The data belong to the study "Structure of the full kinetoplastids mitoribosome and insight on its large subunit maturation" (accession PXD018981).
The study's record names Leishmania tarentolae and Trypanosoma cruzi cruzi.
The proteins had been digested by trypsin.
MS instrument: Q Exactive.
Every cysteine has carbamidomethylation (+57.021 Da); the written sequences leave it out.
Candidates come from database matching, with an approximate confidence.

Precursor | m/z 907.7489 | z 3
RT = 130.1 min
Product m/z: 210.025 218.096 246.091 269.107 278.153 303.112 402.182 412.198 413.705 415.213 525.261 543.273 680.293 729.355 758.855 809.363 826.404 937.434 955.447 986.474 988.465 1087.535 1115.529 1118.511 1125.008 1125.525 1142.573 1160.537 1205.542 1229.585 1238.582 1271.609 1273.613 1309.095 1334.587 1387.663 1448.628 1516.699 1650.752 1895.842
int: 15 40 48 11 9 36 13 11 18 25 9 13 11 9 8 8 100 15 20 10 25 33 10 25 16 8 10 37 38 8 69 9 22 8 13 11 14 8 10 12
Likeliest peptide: NMGVAPRFDVWNESYEPWQHMK
Confidence: 0.99
Close rivals: none
Molecular formula: C123H173N33O34S2; Theoretical neutral mass: 2720.2264 Da; Mass error: -0.6 ppm; Share of listed intensity explained: 89%; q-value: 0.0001; Order not fixed by the main ion series: N1-M2, P6-D9, M21-K22
Fragment annotation: 218.10 a2, 246.09 b2, 269.11 internal HM, 278.15 y2, 303.11 b3, 402.18 b4, 412.20 internal PWQ, 413.71 y6(2+), 415.21 y3, 525.26 y4-H2O, 543.27 y4, 680.29 internal PWQHM, 729.36 y5, 758.86 b13(2+), 826.40 y6, 937.43 y7-H2O, 955.45 y7, 988.47 b9, 1087.54 b10, 1118.51 y8, 1125.01 y17(2+), 1160.54 y18(2+), 1205.54 y9, 1229.59 y20-H2O(2+), 1238.58 y20(2+), 1273.61 b11, 1334.59 y10, 1387.66 b12, 1448.63 y11, 1516.70 b13, 1895.84 b16